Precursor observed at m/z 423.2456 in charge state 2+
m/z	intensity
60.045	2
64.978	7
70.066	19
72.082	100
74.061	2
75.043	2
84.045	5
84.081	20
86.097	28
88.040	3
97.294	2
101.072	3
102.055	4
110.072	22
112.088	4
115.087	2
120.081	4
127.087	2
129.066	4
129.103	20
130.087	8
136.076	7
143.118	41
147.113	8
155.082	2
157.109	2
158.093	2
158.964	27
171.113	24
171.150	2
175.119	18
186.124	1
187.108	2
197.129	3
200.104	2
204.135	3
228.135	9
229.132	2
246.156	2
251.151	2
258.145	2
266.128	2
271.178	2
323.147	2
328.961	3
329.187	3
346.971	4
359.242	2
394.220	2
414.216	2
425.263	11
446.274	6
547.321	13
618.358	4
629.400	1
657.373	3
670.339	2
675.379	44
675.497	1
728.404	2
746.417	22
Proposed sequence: VAGATSIAR
Conf.: secure, 99%
Not ruled out: none
Modifications: none
Chemical formula: C35H64N12O12
Bonds covered: 8 of 8
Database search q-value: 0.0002
Organism: Homo sapiens
Peptide ends: one end was not made by the enzyme
Stretches of unproven order: none
Labelled peaks: 60.045 [immonium S] | 72.082 [immonium V] | 74.061 [immonium T] | 86.097 [immonium L/I] | 101.072 [internal AG-CO] | 112.088 [immonium R-NH3] | 129.066 [internal AG] | 143.118 [a2] | 157.109 [y1-H2O] | 158.093 [y1-NH3] | 171.113 [b2] | 175.119 [y1] | 200.104 [internal AGA] | 228.135 [b3] | 229.132 [y2-NH3] | 246.156 [y2] | 329.187 [y7-H2O 2+] | 359.242 [y3] | 446.274 [y4] | 547.321 [y5] | 618.358 [y6] | 657.373 [y7-H2O] | 675.379 [y7] | 728.404 [y8-H2O] | 746.417 [y8]

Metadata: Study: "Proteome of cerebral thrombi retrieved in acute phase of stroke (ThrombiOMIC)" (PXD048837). The sample was sourced from Homo sapiens. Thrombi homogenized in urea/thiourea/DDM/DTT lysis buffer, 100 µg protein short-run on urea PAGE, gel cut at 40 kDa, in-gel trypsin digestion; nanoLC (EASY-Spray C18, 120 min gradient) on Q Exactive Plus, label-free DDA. Recorded for this sample: material: cerebral thrombus; clinical group: acute ischemic stroke with large vessel occlusion; treatment: mechanical thrombectomy; extract: gel portion 130-40 kDa, in-gel tryptic digest. Digestion of the proteins employed trypsin. Precursor fragmentation: HCD.